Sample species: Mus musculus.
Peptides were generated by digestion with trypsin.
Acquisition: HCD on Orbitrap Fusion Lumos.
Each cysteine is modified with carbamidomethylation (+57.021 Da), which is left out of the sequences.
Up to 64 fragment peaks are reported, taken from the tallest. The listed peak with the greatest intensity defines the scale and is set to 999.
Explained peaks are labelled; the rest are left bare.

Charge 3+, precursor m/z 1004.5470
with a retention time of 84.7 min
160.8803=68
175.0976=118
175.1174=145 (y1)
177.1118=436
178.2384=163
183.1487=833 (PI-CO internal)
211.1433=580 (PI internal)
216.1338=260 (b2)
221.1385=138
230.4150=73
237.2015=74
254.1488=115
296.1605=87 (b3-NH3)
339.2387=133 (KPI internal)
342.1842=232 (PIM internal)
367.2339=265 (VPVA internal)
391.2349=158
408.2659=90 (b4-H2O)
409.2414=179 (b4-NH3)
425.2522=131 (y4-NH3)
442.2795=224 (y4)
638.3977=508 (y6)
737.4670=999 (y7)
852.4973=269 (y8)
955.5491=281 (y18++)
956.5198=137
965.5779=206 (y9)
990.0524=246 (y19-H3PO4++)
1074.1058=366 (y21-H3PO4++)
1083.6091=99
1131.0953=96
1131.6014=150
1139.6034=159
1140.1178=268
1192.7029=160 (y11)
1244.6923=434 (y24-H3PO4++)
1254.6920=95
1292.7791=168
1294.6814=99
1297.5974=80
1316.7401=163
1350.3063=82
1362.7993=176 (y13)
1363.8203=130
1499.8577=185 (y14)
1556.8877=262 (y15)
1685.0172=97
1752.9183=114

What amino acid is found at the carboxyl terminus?
Arginine, R.

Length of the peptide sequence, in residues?
The peptide is 28 residues long.

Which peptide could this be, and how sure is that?
SKPIPIMPAS[+79.9663]PQKGHAVNLLDVPVPVAR
Certainty: firm